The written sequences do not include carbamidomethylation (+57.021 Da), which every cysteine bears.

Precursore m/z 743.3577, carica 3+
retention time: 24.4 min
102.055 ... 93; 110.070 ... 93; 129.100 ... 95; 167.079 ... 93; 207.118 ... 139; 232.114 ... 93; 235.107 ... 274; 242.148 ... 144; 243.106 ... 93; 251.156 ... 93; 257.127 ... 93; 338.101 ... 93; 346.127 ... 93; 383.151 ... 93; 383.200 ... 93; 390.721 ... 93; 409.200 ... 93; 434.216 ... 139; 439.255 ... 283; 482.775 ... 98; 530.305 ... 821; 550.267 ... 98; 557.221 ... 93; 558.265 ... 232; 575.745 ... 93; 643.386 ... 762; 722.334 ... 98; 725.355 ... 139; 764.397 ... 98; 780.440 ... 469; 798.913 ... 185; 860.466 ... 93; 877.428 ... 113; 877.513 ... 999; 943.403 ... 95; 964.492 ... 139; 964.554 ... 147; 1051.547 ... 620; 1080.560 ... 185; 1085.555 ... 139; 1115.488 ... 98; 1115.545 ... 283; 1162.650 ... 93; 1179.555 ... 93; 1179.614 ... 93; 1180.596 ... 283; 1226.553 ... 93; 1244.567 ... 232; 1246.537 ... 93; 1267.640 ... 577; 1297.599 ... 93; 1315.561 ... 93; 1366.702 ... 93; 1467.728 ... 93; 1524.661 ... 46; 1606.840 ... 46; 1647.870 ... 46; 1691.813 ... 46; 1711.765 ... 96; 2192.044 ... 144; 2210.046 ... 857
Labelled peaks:
- 530.305: y5
- 643.386: y6
- 780.440: y7
- 390.721: y7++
- 877.513: y8
- 439.255: y8++
- 482.775: y9++
- 1051.547: y10
- 1180.596: y11
- 1267.640: y12
- 1366.702: y13
- 1467.728: y14
- 798.913: y15++
- 860.466: y8-NH3
- 943.403: b8-H2O
- 1246.537: b11-H2O
- 232.114: a2
- 102.055: E immonium
- 110.070: H immonium
Matches:
* QMEKDETVSESSPHIANIGR: 0.99
Calculated mass: 2227.0539 Da; Share of listed intensity explained: 51%; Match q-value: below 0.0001; Residues the ladder does not order: Q1-D5, A16-R20

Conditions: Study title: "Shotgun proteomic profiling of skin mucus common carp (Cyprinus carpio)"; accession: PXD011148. Source organism: Cyprinus carpio. Cleavage enzyme: trypsin. MS instrument: TripleTOF 5600.